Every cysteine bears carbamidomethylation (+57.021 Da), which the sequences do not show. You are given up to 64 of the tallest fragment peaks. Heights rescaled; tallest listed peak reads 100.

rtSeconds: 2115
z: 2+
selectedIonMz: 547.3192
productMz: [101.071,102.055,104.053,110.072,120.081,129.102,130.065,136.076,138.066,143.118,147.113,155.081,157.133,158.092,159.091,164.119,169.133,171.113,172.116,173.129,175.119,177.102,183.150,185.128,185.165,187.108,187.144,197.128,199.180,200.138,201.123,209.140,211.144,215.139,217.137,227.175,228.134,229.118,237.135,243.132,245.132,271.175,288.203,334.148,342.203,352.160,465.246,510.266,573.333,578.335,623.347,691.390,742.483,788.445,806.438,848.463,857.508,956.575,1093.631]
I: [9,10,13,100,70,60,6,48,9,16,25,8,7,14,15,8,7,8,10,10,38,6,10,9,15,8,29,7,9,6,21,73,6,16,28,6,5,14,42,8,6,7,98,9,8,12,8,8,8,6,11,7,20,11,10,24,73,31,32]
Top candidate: VHDLIVELR, probability 0.80; else HVDLIVELR, probability 0.10
Precursor neutral mass: 1092.624 Da
Assigned peaks (best match): 175.119 y1, 288.203 y2, 742.483 y6, 857.508 y7, 237.135 b2, 352.160 b3, 465.246 b4, 578.335 b5, 806.438 b7, 158.092 y1-NH3, 271.175 y2-NH3, 334.148 b3-H2O, 209.140 a2, 1093.631 p, 199.180 LI-CO internal, 201.123 DL-CO internal, 215.139 EL-CO internal, 227.175 LI internal, 229.118 DL internal, 243.132 EL internal, 342.203 DLI internal, 102.055 immonium E, 110.072 immonium H

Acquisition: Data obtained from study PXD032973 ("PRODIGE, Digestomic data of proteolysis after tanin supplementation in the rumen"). This sample is of Medicago x varia origin. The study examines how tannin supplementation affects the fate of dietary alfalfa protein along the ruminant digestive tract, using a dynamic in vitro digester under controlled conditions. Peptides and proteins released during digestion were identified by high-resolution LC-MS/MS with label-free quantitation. For digestion, trypsin was used.